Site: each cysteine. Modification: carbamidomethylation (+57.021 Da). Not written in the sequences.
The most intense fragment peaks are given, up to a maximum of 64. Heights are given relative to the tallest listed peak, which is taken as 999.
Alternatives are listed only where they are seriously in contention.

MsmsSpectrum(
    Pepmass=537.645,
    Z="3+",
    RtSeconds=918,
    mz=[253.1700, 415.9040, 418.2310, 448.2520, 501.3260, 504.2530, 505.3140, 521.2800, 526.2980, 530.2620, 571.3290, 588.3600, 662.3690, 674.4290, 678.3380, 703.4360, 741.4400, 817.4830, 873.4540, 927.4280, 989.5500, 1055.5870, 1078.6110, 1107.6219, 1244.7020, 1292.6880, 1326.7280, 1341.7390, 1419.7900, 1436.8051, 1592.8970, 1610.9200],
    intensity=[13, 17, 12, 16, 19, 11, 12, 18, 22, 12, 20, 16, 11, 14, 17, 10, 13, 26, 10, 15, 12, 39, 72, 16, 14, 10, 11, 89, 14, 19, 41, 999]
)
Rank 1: IRPHTFTGLSGLRR (90%)
Molecular formula: C71H119N25O18 | Calculated mass: 1609.9165 Da | Bonds covered: 6 of 13 | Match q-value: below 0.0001 | Protein: Insulin-like growth factor-binding protein complex acid labile subunit (IGFALS, P35858) | Location: 401-414 | Residues whose order the peaks leave open: I1-R2, T5-L9, G11-R13
Annotated peaks: 1610.9200 parent, 1341.7390 y12, 571.3290 y5-NH3, 1436.8051 b13, 501.3260 y4, 1107.6219 y10, 588.3600 y5, 1244.7020 y11, 1419.7900 b13-NH3, 741.4400 y7-NH3, 253.1700 b2-NH3, 418.2310 b7-H2O++, 989.5500 y9-NH3, 662.3690 y12-H2O++

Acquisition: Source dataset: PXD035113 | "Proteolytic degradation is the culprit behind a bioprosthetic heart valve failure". Sampled organism(s): Homo sapiens. Enzymatic digestion was performed using trypsin. Run on maXis.